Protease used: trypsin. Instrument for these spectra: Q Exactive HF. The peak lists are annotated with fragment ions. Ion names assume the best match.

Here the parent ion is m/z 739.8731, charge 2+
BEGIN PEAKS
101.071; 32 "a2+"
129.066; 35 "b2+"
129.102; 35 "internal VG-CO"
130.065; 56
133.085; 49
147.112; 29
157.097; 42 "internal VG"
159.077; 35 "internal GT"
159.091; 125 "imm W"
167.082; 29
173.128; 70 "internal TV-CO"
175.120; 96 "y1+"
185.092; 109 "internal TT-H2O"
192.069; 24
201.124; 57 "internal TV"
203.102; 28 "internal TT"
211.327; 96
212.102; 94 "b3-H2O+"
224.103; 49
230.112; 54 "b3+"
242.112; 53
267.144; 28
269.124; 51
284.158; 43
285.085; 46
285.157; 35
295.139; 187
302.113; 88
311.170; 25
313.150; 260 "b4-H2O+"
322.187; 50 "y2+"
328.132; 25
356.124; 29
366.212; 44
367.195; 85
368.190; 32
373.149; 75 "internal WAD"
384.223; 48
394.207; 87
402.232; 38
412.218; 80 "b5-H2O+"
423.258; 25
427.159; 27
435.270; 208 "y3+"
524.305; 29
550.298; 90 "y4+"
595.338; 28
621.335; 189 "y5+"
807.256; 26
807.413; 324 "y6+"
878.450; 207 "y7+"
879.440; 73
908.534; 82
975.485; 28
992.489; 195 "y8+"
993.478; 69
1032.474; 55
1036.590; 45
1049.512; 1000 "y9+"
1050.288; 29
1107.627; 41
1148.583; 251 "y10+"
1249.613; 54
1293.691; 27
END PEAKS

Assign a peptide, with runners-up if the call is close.
AGTTVGNAWADLFR, very high, 99%

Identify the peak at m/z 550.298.
m/z 550.298: y4+, the last 4 residues (DLFR), charge 1+.

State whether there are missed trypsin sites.
It has none.

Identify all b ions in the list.
b2 and b3.

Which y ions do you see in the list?
y1, y2, y3, y4, y5, y6, y7, y8, y9 and y10.